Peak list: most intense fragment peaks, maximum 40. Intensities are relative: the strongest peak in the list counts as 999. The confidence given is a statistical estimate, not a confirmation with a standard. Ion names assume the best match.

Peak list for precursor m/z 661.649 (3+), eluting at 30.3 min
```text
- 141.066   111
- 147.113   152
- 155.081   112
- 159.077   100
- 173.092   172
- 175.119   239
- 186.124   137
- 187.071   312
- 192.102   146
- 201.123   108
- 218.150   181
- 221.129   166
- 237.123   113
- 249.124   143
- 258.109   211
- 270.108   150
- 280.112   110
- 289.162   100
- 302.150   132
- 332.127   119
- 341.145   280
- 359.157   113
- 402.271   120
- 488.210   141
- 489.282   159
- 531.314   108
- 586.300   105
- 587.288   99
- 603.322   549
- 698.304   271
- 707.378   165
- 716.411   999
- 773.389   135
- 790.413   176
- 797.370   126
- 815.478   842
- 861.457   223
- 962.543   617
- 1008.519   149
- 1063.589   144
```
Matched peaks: 147.113 -> y1 +K, 218.150 -> y2 +A, 402.271 -> y4 +AI, 531.314 -> y5 +E, 790.413 -> y7 +QM, 861.457 -> y8 +A, 1008.519 -> y9 +F, 258.109 -> b3 +EAG, 488.210 -> b9^2+, 201.123 -> y2-17, 773.389 -> y7-17, 698.304 -> b7-18, 173.092 -> a2, 332.127 -> internal MEA
Sequences that fit:
  EAGKTNDVC[Carbamidomethyl]FAQMEAIAK | 90%
PTMs: carbamidomethylation on C9 | Formula: C83H135N23O29S2 | Backbone bonds with an ion: 8 of 17 | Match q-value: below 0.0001 | Source protein: Triosephosphate isomerase (EmuJ_000416400, A0A068XX27) | Residues: 134-151 | Species: Echinococcus multilocularis

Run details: The sample comes from Echinococcus multilocularis. Sample details: material: metacestode vesicle tissue; method: nanoLC C18, Q Exactive, data-dependent label-free. Digestion: trypsin. Fragmentation was carried out by HCD.